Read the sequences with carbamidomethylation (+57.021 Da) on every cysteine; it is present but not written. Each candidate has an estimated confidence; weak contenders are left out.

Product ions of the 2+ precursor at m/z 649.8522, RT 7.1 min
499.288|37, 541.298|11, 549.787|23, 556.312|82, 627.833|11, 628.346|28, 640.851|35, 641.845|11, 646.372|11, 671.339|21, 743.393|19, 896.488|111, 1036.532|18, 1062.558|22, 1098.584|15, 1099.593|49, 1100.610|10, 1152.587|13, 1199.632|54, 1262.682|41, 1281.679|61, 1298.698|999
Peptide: VTTTPKN[+0.9840]GPGPTK (prob. 0.99)
Modifications: deamidation on N7
Monoisotopic mass: 1297.6878 Da
Mass error: +1.6 ppm
Intensity explained: 82%
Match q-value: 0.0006
Observed mass: 1297.690 Da
Stretches of unproven order: P5-K6, P9-T12
Labelled peaks:
m/z 1298.698: p
m/z 896.488: y9
m/z 556.312: y6
m/z 1199.632: y12
m/z 499.288: y5
m/z 640.851: p-H2O^2+
m/z 671.339: y7
m/z 743.393: b7
m/z 1098.584: y11
m/z 1152.587: b12

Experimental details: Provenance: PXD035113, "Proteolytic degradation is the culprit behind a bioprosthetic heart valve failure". The analysed material came from Homo sapiens. Protein cleavage by trypsin. Tandem mass spectra were obtained on maXis.